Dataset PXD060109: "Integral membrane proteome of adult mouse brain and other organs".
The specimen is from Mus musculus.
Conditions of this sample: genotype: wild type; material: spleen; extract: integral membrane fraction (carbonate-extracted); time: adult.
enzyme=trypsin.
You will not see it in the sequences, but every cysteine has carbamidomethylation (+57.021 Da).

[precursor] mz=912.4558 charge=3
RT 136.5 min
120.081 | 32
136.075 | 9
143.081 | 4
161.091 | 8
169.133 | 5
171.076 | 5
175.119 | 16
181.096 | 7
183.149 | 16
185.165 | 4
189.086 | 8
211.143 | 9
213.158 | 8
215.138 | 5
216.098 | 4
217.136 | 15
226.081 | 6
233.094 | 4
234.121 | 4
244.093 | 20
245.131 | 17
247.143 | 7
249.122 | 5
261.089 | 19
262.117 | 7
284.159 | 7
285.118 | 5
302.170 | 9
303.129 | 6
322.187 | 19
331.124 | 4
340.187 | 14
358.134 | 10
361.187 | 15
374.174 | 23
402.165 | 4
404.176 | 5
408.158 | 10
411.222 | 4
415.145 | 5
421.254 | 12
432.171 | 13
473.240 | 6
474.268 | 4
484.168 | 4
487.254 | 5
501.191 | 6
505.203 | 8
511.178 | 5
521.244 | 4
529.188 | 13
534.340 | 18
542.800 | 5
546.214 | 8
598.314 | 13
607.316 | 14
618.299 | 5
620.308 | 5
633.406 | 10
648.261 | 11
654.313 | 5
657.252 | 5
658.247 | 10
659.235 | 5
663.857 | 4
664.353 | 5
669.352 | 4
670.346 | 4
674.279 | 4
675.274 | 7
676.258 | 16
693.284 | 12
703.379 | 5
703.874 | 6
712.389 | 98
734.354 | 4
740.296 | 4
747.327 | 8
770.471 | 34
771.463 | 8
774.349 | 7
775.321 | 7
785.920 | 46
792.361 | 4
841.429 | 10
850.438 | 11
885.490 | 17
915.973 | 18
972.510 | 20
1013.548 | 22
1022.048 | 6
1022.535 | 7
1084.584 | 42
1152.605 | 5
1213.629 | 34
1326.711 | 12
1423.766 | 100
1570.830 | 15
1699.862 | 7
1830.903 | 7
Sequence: TSNENFVLMEFPIEAQDHVLVFR
How sure: 0.99
Modified residues: none | Formula: C124H187N31O37S | Explained intensity: 87% | Cleavages seen: 21 of 22 | Protein match: Platelet endothelial cell adhesion molecule (Pecam1, Q08481) | Position in protein: 172-194 | Organism: Mus musculus | Neutral mass: 2734.346 Da
Identified fragments: 175.119 [y1]; 322.187 [y2]; 421.254 [y3]; 534.340 [y4]; 633.406 [y5]; 770.471 [y6]; 885.490 [y7]; 1013.548 [y8]; 1084.584 [y9]; 542.800 [y9++]; 1213.629 [y10]; 607.316 [y10++]; 1326.711 [y11]; 663.857 [y11++]; 1423.766 [y12]; 712.389 [y12++]; 1570.830 [y13]; 785.920 [y13++]; 1699.862 [y14]; 850.438 [y14++]; 1830.903 [y15]; 915.973 [y15++]; 972.510 [y16++]; 1022.048 [y17++]; 1152.605 [y19++]; 189.086 [b2]; 303.129 [b3]; 432.171 [b4]; 546.214 [b5]; 693.284 [b6]; 792.361 [b7]; 598.314 [y10-H2O++]; 703.379 [y12-H2O++]; 703.874 [y12-NH3++]; 841.429 [y14-H2O++]; 171.076 [b2-H2O]; 285.118 [b3-H2O]; 415.145 [b4-NH3]; 529.188 [b5-NH3]; 675.274 [b6-H2O]; 676.258 [b6-NH3]; 774.349 [b7-H2O]; 775.321 [b7-NH3]; 161.091 [a2]; 404.176 [a4]; 183.149 [internal-PI-CO]; 185.165 [internal-VL-CO]; 211.143 [internal-PI]; 213.158 [internal-VL]; 216.098 [internal-NE-CO]; 217.136 [internal-LM-CO]; 226.081 [internal-NE-H2O]; 233.094 [internal-ME-CO]; 234.121 [internal-NF-CO]; 244.093 [internal-NE]; 245.131 [internal-LM]; 247.143 [internal-FV]; 261.089 [internal-ME]; 262.117 [internal-NF]; 331.124 [internal-SNE]; 340.187 [internal-PIE]; 358.134 [internal-NEN]; 361.187 [internal-NFV]; 374.174 [internal-LME]; 408.158 [internal-MEF]; 411.222 [internal-PIEA]; 473.240 [internal-VLME]; 474.268 [internal-NFVL]; 487.254 [internal-EFPI]; 505.203 [internal-NENF]; 521.244 [internal-LMEF]; 120.081 [imm(F)]; 664.353 [y11++ isotope]